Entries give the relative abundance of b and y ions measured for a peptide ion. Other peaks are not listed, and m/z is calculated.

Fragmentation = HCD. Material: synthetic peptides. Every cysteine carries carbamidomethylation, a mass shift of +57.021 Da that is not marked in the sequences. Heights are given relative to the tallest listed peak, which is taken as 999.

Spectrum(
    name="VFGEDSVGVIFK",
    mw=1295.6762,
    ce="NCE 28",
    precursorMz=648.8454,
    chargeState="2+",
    peak_mz=np.array([147.113, 247.144, 294.181, 304.166, 407.265, 433.208, 506.334, 548.235, 563.355, 599.311, 662.424, 749.456, 791.357, 864.483, 993.525, 1050.547, 1197.615]),
    rel=np.array([40, 290, 90, 70, 100, 30, 20, 20, 120, 180, 50, 110, 20, 170, 90, 999, 160]),
    ann=["y1", "b2", "y2", "b3", "y3", "b4", "y4", "b5", "y5", "y11++", "y6", "y7", "b8", "y8", "y9", "y10", "y11"]
)

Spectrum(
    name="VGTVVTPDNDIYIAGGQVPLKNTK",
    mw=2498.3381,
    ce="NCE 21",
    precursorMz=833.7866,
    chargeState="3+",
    peak_mz=np.array([157.097, 258.145, 357.213, 456.282, 521.306, 557.329, 700.435, 865.975, 923.489, 972.015, 1022.539, 1041.605, 1072.073, 1112.642, 1121.608, 1200.642]),
    rel=np.array([10, 111, 222, 182, 40, 111, 40, 30, 30, 989, 999, 20, 686, 20, 81, 20]),
    ann=["b2", "b3", "b4", "b5", "y10++", "b6", "y6", "y16++", "y17++", "y18++", "y19++", "y10", "y20++", "y11", "y21++", "y23++"]
)

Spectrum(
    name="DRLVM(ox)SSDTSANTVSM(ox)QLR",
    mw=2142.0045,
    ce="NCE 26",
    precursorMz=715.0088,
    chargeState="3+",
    peak_mz=np.array([175.119, 288.203, 375.202, 403.197, 416.262, 460.711, 482.748, 484.288, 511.235, 554.751, 563.297, 590.269, 631.323, 647.291, 650.329, 697.814, 718.355, 749.397, 790.865, 805.387, 850.445, 920.414, 964.488, 1021.462, 1035.525, 1108.494, 1122.557, 1179.531, 1293.574, 1394.622]),
    rel=np.array([153, 83, 42, 42, 55, 55, 55, 111, 125, 69, 125, 55, 125, 69, 999, 361, 42, 472, 55, 97, 236, 180, 375, 139, 83, 125, 69, 264, 111, 42]),
    ann=["y1", "y2", "y6++", "b7++", "y3", "b8++", "y8++", "b4", "b9++", "b10++", "y4", "b11++", "b5", "b12++", "y5", "b13++", "b6", "y6", "b15++", "b7", "y7", "b8", "y8", "b9", "y9", "b10", "y10", "b11", "b12", "b13"]
)

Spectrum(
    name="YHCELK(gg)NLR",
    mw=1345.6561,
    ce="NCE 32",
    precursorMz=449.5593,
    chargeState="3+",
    peak_mz=np.array([175.119, 288.203, 295.605, 301.130, 402.246, 461.160, 590.203, 592.304, 644.384, 703.287, 757.468]),
    rel=np.array([480, 350, 30, 629, 999, 240, 360, 70, 210, 180, 60]),
    ann=["y1", "y2", "b4++", "b2", "y3", "b3", "b4", "y8++", "y4", "b5", "y5"]
)

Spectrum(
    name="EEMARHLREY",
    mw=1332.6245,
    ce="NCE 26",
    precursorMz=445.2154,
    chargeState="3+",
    peak_mz=np.array([182.081, 259.092, 359.188, 437.238, 467.225, 472.757, 538.277, 576.783, 580.309, 602.798, 717.368]),
    rel=np.array([20, 60, 180, 140, 80, 490, 999, 170, 130, 280, 40]),
    ann=["y1", "b2", "y5++", "y6++", "y3", "y7++", "y8++", "b9++", "y4", "y9++", "y5"]
)

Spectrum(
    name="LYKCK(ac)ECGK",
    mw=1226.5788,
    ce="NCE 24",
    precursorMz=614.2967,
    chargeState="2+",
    peak_mz=np.array([147.113, 204.134, 277.155, 364.165, 405.250, 476.223, 493.208, 557.755, 565.280, 663.313, 735.386, 823.344, 864.428, 951.439, 1024.459, 1081.480, 1114.502]),
    rel=np.array([30, 60, 130, 150, 20, 999, 60, 450, 60, 100, 50, 460, 110, 420, 50, 40, 20]),
    ann=["y1", "y2", "b2", "y3", "b3", "y7++", "y4", "y8++", "b4", "y5", "b5", "y6", "b6", "y7", "b7", "b8", "y8"]
)

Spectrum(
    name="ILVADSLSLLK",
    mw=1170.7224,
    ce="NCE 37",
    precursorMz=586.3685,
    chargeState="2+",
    peak_mz=np.array([147.113, 227.175, 260.197, 326.244, 373.281, 460.313, 573.397, 599.340, 660.429, 775.456, 799.456, 846.493, 945.562, 1058.646]),
    rel=np.array([100, 999, 160, 70, 130, 250, 50, 10, 170, 180, 20, 400, 380, 70]),
    ann=["y1", "b2", "y2", "b3", "y3", "y4", "y5", "b6", "y6", "y7", "b8", "y8", "y9", "y10"]
)

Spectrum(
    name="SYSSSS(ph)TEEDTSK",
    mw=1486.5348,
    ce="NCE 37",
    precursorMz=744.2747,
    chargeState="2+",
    peak_mz=np.array([147.113, 234.145, 251.103, 335.193, 338.135, 450.219, 579.262, 708.305, 809.352, 976.351, 1150.415, 1237.447]),
    rel=np.array([200, 310, 999, 529, 190, 480, 539, 340, 380, 70, 90, 70]),
    ann=["y1", "y2", "b2", "y3", "b3", "y4", "y5", "y6", "y7", "y8", "y10", "y11"]
)